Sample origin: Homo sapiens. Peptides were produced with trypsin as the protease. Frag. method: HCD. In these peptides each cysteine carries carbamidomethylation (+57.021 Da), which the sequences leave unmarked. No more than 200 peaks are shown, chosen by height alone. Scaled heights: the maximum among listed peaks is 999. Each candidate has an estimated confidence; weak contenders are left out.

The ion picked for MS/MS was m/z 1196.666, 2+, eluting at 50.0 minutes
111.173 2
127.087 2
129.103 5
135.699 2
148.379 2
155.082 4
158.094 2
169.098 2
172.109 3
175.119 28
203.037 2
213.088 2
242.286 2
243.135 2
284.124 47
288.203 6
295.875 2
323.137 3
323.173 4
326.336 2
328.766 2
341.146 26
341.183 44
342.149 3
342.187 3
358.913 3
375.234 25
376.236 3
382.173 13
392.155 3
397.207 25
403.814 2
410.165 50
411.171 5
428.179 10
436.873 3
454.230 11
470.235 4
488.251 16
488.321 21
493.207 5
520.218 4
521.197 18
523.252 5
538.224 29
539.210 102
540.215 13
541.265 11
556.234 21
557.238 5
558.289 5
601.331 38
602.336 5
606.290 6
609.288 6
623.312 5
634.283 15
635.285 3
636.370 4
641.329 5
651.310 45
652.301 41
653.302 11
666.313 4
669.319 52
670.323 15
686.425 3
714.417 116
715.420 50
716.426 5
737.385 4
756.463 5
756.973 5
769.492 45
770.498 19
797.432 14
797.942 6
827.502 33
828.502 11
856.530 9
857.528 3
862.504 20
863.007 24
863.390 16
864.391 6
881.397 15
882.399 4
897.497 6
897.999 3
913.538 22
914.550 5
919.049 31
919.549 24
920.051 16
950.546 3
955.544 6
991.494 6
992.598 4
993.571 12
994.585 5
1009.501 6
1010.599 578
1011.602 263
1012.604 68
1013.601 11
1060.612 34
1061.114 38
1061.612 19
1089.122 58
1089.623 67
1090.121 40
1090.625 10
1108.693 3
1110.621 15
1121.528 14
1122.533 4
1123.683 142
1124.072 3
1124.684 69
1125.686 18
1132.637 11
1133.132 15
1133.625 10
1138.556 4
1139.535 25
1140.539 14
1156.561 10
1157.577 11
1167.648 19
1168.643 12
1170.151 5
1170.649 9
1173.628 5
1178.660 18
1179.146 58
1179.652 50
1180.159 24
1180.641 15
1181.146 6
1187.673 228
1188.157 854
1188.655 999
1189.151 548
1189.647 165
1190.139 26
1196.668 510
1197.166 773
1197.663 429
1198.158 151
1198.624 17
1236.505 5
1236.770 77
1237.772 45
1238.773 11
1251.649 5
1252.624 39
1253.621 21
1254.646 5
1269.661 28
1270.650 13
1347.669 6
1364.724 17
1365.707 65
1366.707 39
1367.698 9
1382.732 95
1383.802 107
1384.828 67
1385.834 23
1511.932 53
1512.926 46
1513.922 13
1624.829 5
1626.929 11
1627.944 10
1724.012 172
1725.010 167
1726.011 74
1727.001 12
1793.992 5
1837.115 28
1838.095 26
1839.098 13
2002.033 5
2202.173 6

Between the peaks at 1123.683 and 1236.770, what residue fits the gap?
Subtraction gives 113.087, which matches the residue mass of leucine or isoleucine (L/I) (113.084).

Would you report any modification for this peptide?
No modifications to list.

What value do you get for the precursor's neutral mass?
The m/z less the proton mass (1.00728), all multiplied by 2, is 2391.317 Da.

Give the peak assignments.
{"175.119": "y1+", "288.203": "y2+", "375.234": "y3+", "488.321": "y4+", "769.492": "y7+", "856.530": "y8+", "913.538": "y9+", "1010.599": "y10+", "1123.683": "y11+", "1236.770": "y12+", "1511.932": "y14+", "756.463": "y14++", "1724.012": "y16+", "862.504": "y16++", "1837.115": "y17+", "919.049": "y17++", "1060.612": "y20++", "1089.122": "y21++", "1132.637": "y22++", "556.234": "b6+", "669.319": "b7+", "881.397": "b9+", "1009.501": "b10+", "1156.561": "b11+", "1269.661": "b12+", "1382.732": "b13+", "158.094": "y1-NH3+", "992.598": "y10-H2O+", "993.571": "y10-NH3+", "410.165": "b5-NH3+", "538.224": "b6-H2O+", "539.210": "b6-NH3+", "651.310": "b7-H2O+", "652.301": "b7-NH3+", "863.390": "b9-H2O+", "991.494": "b10-H2O+", "1138.556": "b11-H2O+", "1139.535": "b11-NH3+", "1251.649": "b12-H2O+", "1252.624": "b12-NH3+", "1364.724": "b13-H2O+", "1365.707": "b13-NH3+", "641.329": "a7+", "1187.673": "prec-H2O++", "1188.157": "prec-NH3++", "1196.668": "prec++", "127.087": "GP-CO internal", "155.082": "GP internal", "169.098": "PA internal", "213.088": "PD internal", "243.135": "EL internal", "284.124": "PGE internal", "341.146": "GPGE internal", "341.183": "PDK internal", "397.207": "PGEL internal", "488.251": "PDKF internal", "601.331": "PDKFI internal", "609.288": "PGELPD internal", "714.417": "PDKFII internal", "342.149": "GPGE internal 13C", "342.187": "PDK internal 13C", "376.236": "y3+ 13C", "411.171": "b5-NH3+ 13C", "540.215": "b6-NH3+ 13C", "557.238": "b6+ 13C", "602.336": "PDKFI internal 13C", "653.302": "b7-NH3+ 13C", "670.323": "b7+ 13C", "715.420": "PDKFII internal 13C", "716.426": "PDKFII internal 13C2", "770.498": "y7+ 13C", "857.528": "y8+ 13C", "863.007": "y16++ 13C", "864.391": "b9-H2O+ 13C", "882.399": "b9+ 13C", "919.549": "y17++ 13C", "920.051": "y17++ 13C2", "1011.602": "y10+ 13C", "1012.604": "y10+ 13C2", "1013.601": "y10+ 13C3", "1061.114": "y20++ 13C", "1061.612": "y20++ 13C2", "1089.623": "y21++ 13C", "1090.121": "y21++ 13C2", "1090.625": "y21++ 13C3", "1124.684": "y11+ 13C", "1125.686": "y11+ 13C2", "1133.132": "y22++ 13C", "1133.625": "y22++ 13C2", "1140.539": "b11-NH3+ 13C", "1188.655": "prec-NH3++ 13C", "1189.151": "prec-NH3++ 13C2", "1189.647": "prec-NH3++ 13C3", "1197.166": "prec++ 13C", "1197.663": "prec++ 13C2", "1198.158": "prec++ 13C3", "1237.772": "y12+ 13C", "1238.773": "y12+ 13C2", "1253.621": "b12-NH3+ 13C", "1366.707": "b13-NH3+ 13C", "1512.926": "y14+ 13C", "1513.922": "y14+ 13C2", "1725.010": "y16+ 13C", "1726.011": "y16+ 13C2", "1727.001": "y16+ 13C3"}

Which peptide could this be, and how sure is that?
QSGPGELPDKFIIPGSPAIISIR (prob. 0.99)

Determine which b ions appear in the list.
b6, b7, b9, b10, b11, b12 and b13.